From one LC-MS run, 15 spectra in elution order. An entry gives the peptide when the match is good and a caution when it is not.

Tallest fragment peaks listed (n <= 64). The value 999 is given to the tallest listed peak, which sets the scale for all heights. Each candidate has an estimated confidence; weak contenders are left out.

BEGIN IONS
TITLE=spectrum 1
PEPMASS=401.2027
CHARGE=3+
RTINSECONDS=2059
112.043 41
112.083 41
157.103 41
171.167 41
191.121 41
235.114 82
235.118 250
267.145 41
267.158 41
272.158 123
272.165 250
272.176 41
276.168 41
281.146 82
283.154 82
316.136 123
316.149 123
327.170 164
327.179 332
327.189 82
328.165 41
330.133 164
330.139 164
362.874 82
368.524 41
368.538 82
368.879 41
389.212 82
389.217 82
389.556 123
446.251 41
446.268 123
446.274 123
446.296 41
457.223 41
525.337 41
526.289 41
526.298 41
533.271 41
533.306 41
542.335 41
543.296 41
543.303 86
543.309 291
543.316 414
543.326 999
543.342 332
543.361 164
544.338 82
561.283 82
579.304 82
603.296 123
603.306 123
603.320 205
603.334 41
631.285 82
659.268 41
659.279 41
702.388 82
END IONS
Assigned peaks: 446.274: y4+, 543.326: y5+, 272.165: y5++, 389.217: y7++, 659.268: b5+, 330.139: b5++, 526.298: y5-NH3+, 327.179: b3-H3PO4+, 561.283: b5-H3PO4+, 281.146: b5-H3PO4++, 368.538: precursor-H3PO4+++
Possible peptides:
1) RTS(ph)PHPSIAR [75%]
2) RT(ph)SPHPSIAR [15%]
Source protein: BZIP domain-containing protein (CHLRE_12g557300v5, A0A2K3D5Q1); Observed mass: 1200.586 Da

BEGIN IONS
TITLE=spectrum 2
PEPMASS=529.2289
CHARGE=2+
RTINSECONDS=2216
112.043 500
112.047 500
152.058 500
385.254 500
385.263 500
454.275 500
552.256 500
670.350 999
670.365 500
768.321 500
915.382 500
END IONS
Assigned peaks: 385.254: y3+, 552.256: y4+, 768.321: y6+, 915.382: y7+, 454.275: y4-H3PO4+, 670.350: y6-H3PO4+
Possible peptides:
1) AAM(ox)TDS(ph)PLR [99%]
Molecular formula: C39H69N12O18PS; Source protein: Cyclic nucleotide-binding domain-containing protein (CHLRE_07g318300v5, A0A2K3DIU7); Observed mass: 1056.443 Da

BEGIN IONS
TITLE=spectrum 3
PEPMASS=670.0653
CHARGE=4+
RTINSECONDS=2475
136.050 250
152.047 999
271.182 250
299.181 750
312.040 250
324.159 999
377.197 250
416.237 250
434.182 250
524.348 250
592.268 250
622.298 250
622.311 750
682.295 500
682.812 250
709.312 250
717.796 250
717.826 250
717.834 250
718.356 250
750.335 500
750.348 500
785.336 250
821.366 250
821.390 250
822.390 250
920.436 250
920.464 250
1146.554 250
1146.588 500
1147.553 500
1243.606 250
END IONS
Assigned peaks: 434.182: y4+, 592.268: y6+, 750.335: y8+, 821.366: y9+, 920.436: y10+, 622.298: y13++, 299.181: b3+, 682.295: b12++, 717.826: b13++, 709.312: b13-NH3++, 324.159: int. PPE
Possible peptides:
1) AARPKT(ph)PQGDM(ox)NAPPEVAGTSAGDDK [90%]
Molecular formula: C106H174N33O44PS; Source protein: non-specific serine/threonine protein kinase (CHLRE_05g232750v5, Q6UPR2); Observed mass: 2676.232 Da

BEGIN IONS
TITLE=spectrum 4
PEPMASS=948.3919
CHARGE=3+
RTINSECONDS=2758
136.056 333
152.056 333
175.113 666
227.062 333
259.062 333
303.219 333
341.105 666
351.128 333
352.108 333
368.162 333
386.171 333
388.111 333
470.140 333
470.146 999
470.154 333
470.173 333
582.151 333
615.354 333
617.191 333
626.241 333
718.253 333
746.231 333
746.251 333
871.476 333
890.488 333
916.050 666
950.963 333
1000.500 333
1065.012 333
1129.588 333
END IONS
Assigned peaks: 303.219: y2+, 615.354: y6+, 871.476: y8+, 1000.500: y9+, 1065.012: y18++, 341.105: b3-H3PO4+, 470.154: b4-H3PO4+, 617.191: b5-H3PO4+, 746.231: b6-H3PO4+
Possible peptides:
1) (ac)-S(ph)DNEM(ox)EVEEQQEQEEQQAGPSKR [90%]
Molecular formula: C108H172N33O53PS; Source protein: Uncharacterized protein (CHLRE_12g543450v5, A8IY22); Observed mass: 2842.154 Da

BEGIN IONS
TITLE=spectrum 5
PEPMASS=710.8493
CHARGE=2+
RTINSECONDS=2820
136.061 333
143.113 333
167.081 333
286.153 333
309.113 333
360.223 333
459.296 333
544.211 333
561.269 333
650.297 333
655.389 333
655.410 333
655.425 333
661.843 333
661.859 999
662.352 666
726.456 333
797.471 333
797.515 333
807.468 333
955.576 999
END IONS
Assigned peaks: 360.223: y4+, 459.296: y5+, 655.410: y7+, 726.456: y8+, 955.576: y11+, 661.859: precursor-H3PO4++
Possible peptides:
1) SS(ph)PNGTAAPVVAAAK [70%]
2) S(ph)SPNGTAAPVVAAAK [15%]
Source protein: Protein kinase domain-containing protein (CHLRE_10g436100v5, A0A2K3DA80); Observed mass: 1419.684 Da

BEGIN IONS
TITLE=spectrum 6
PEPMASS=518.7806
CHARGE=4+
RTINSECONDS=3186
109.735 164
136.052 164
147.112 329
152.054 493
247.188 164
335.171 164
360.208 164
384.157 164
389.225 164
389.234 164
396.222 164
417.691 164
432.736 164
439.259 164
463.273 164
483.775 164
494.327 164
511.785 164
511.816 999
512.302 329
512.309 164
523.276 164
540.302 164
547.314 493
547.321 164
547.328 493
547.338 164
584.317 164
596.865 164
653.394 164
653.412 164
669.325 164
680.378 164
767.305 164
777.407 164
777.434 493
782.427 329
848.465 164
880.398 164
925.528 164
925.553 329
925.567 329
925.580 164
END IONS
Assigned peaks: 147.112: y1+, 925.553: y8+, 463.273: y8++, 547.321: y10++, 596.865: y11++, 653.394: y12++, 767.305: b6+, 384.157: b6++, 880.398: b7+, 669.325: b6-H3PO4+, 335.171: b6-H3PO4++, 782.427: b7-H3PO4+
Possible peptides:
1) KRDS(ph)AELVAPPSRPLEVK [90%]
Molecular formula: C87H151N26O30P; Observed mass: 2071.093 Da

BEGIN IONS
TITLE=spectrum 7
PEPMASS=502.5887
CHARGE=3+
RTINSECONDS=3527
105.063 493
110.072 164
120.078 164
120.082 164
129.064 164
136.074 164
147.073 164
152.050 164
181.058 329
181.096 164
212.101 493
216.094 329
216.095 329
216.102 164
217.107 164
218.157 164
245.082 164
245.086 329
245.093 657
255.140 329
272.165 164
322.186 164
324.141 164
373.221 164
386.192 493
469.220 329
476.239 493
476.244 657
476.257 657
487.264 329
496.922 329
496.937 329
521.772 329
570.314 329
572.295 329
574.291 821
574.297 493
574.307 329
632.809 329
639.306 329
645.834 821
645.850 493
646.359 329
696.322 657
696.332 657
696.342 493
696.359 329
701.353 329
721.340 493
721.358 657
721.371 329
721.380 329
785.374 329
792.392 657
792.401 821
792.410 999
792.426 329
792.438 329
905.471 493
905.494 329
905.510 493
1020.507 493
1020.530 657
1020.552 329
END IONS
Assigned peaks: 476.244: y5+, 639.306: y6+, 696.332: y7+, 1020.507: y10+, 632.809: y12++, 129.064: b2+, 792.392: y8-NH3+, 792.410: b8-H2O+, 136.074: immonium Y
Possible peptides:
1) GALPM(ox)PNIGYGSNAK [90%]
Molecular formula: C65H104N18O21S; Source protein: Uncharacterized protein (CHLRE_06g289550v5, A8J2G4); Observed mass: 1504.744 Da

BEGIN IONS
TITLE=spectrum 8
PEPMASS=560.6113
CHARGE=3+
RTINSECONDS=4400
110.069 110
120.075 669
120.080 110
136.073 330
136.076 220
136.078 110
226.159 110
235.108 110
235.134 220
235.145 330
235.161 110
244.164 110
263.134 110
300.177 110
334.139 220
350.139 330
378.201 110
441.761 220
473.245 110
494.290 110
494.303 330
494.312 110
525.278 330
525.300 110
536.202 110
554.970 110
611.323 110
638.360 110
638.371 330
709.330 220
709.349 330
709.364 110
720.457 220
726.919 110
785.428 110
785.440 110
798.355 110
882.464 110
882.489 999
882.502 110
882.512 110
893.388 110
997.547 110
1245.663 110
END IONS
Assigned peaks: 244.164: y2+, 525.278: y5+, 638.360: y6+, 785.428: y7+, 882.489: y8+, 709.349: y13++, 263.134: b2+, 235.145: a2+, 334.139: int. DFA, 110.069: immonium H, 120.080: immonium F, 136.076: immonium Y
Possible peptides:
1) YVSDFADPFLSGHPK [90%]
Molecular formula: C79H110N18O23; Source protein: Phosphoglycerate dehydrogenase (CHLRE_07g344550v5, A0A2K3DKU5); Observed mass: 1678.812 Da

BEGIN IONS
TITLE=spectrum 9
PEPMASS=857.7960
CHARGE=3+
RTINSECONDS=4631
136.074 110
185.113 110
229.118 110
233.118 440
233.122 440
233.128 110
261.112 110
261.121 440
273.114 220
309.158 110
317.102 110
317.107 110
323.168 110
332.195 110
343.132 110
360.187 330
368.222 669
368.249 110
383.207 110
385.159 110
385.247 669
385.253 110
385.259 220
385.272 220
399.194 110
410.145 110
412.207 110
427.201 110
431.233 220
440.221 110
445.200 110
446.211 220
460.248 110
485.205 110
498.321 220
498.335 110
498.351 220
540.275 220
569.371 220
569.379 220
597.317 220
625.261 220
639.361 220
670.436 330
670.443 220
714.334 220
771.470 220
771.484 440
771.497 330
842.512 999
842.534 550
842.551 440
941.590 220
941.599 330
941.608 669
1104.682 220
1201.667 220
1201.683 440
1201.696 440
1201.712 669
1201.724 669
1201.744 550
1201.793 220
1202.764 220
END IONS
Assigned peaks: 385.259: y3+, 498.335: y4+, 569.379: y5+, 670.436: y6+, 771.470: y7+, 842.512: y8+, 941.590: y9+, 1201.696: y11+, 273.114: b3+, 445.200: b5+, 427.201: b5-H2O+, 540.275: b6-H2O+, 385.247: int. TALV, 431.233: int. APYV, 136.074: immonium Y
Possible peptides:
1) TGNTALVGGSDPATGAPYVATTALPIR [90%]
Molecular formula: C112H183N31O38; Observed mass: 2570.366 Da

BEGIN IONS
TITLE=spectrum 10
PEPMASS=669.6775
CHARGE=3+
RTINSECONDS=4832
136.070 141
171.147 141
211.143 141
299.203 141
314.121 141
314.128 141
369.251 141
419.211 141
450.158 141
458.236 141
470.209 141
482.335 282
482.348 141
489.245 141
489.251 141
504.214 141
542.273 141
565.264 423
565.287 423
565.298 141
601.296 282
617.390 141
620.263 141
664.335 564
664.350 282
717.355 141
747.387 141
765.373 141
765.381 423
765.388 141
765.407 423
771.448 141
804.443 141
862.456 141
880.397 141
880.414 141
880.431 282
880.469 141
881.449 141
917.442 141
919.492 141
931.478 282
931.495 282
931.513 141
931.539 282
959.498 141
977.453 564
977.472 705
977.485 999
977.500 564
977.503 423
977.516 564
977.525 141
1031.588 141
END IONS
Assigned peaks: 565.264: y4+, 664.335: y5+, 765.388: y6+, 880.414: y7+, 977.472: y8+, 489.245: y8++, 369.251: b4+, 482.335: b5+, 931.495: b9+, 419.211: y3-NH3+, 747.387: y6-H2O+, 171.147: a2+
Possible peptides:
1) VVIGLYGNDVPDTVENFR [90%]
Molecular formula: C90H139N23O29; Source protein: Peptidyl-prolyl cis-trans isomerase (CHLRE_12g495951v5, A8JDL5); Observed mass: 2006.011 Da

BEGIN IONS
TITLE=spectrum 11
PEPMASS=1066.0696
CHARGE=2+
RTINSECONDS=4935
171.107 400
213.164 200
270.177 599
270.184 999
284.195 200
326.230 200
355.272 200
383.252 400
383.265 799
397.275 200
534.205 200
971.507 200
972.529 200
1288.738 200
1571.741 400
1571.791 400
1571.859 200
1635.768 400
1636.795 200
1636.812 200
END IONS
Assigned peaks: 971.507: y9+, 1635.768: y15+, 270.184: b3+, 383.265: b4+, 355.272: a4+, 284.195: int. AVL
Possible peptides:
1) VAVLIPADYAM(ox)PEAGSELLR [60%]
Observed mass: 2130.125 Da

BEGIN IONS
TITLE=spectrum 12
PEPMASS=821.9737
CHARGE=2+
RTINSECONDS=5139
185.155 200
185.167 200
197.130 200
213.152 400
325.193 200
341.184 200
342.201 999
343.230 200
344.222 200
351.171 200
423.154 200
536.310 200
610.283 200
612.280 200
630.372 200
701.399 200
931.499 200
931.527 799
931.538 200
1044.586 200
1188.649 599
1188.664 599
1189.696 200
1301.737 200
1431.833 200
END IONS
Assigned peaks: 630.372: y5+, 931.499: y8+, 1044.586: y9+, 1188.649: y11+, 1301.737: y12+, 342.201: b3+, 185.167: a2+
Possible peptides:
1) LVELGSLTEAQELLK [90%]
Molecular formula: C73H127N17O25; Source protein: Uncharacterized protein (CHLRE_16g682800v5, A0A2K3CUY2); Observed mass: 1641.933 Da

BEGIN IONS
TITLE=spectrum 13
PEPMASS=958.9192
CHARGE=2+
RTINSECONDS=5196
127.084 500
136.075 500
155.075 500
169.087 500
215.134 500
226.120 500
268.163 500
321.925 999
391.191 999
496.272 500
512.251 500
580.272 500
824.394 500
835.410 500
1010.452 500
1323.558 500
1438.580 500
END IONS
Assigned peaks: 580.272: y4+, 824.394: y6+, 1010.452: y8+, 268.163: b3+, 496.272: b5+, 1438.580: y12-H3PO4+, 127.084: a2+
Possible peptides:
1) GPLLDT(ph)DDGELMEEFR [90%]
Molecular formula: C78H122N19O33PS; Source protein: Protein kinase domain-containing protein (CHLRE_08g364862v5, A0A2K3DGS8); Observed mass: 1915.824 Da

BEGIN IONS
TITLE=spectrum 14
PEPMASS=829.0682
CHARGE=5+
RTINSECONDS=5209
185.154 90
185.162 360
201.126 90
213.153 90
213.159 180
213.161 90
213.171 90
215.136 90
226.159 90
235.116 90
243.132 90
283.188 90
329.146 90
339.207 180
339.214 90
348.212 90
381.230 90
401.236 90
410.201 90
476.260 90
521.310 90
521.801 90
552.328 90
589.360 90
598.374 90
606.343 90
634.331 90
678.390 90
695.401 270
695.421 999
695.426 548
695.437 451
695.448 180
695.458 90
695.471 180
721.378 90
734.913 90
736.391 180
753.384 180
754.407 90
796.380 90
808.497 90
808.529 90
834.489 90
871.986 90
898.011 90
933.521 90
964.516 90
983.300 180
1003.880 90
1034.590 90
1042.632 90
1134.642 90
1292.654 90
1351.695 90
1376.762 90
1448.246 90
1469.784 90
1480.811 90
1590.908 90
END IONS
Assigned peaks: 598.374: y6+, 695.421: y7+, 348.212: y7++, 808.497: y8+, 1042.632: y10+, 734.913: y14++, 898.011: y17++, 933.521: y18++, 1448.246: y27++, 213.159: b2+, 678.390: y7-NH3+, 1376.762: b26-H2O++, 185.162: a2+, 339.207: int. PLQ, 476.260: int. PLQH, 521.310: int. PPALAA
Possible peptides:
1) LVVTSSAPLQHLPYDLGLELEAPKTPEAEPHLPPALAAR [60%]
Observed mass: 4140.305 Da

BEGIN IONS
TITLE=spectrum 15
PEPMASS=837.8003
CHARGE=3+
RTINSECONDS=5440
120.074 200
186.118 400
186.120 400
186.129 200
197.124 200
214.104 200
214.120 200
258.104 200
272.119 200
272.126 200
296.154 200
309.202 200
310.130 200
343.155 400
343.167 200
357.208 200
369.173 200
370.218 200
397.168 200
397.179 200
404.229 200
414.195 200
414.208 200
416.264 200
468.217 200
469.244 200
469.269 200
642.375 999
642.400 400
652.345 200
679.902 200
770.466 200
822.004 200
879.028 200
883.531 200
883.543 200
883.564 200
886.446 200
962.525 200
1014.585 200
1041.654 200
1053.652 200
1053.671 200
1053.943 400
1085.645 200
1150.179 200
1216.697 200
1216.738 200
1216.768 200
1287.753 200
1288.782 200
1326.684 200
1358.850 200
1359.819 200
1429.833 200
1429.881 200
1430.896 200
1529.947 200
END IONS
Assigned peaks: 416.264: y3+, 642.375: y5+, 770.466: y6+, 883.531: y7+, 1053.652: y9+, 1216.697: y10+, 1287.753: y11+, 679.902: y12++, 1429.833: y13+, 214.120: b2+, 343.167: b3+, 414.195: b4+, 397.168: b4-NH3+, 468.217: b5-NH3+
Possible peptides:
1) NVEAAEAALNVAAAYGIIKPEQLR [90%]
Molecular formula: C111H183N31O35; Source protein: NAD(P)-binding domain-containing protein (CHLRE_06g269050v5, A0A2K3DN68); Observed mass: 2510.379 Da

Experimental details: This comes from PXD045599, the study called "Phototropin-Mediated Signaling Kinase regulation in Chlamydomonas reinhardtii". Sample organism: Chlamydomonas reinhardtii. The sample was digested using trypsin. Instrument = TripleTOF 5600.